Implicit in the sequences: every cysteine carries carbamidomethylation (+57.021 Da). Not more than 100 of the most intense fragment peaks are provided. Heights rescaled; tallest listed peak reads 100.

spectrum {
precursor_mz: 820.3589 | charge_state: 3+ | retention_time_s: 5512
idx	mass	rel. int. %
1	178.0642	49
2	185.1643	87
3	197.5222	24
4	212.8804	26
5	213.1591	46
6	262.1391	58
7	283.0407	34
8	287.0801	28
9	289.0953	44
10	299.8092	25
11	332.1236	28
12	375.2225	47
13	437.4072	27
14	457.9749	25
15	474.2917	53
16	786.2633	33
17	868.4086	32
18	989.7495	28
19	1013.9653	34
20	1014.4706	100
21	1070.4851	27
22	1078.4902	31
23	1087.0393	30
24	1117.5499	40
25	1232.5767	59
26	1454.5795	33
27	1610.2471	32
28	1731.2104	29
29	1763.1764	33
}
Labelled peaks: y2 +DK at 262.1391; y3 +L at 375.2225; y4 +V at 474.2917; y9 at 1117.5499; y10 +D at 1232.5767; y14++ at 868.4086; y17++ +GYA at 1013.9653; b3-H2O at 287.0801
Suggested sequence: GSCQGYAEFQVDHEDYVVLDK (probable)
PTMs: only the fixed ones | Formula: C107H155N27O38S | Calculated mass: 2458.0747 Da | Order taken from the database: G1-Q4, G5-A7, E8-V11, H13-V17, D20-K21

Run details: This one is from Sparus aurata. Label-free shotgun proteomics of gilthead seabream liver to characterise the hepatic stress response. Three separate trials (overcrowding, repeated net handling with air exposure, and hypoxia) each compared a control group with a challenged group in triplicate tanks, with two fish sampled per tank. Experimental condition: material: liver; trial: overcrowding; time: 54 days. Proteolytic enzyme: trypsin. Note that the instrument was Q Exactive.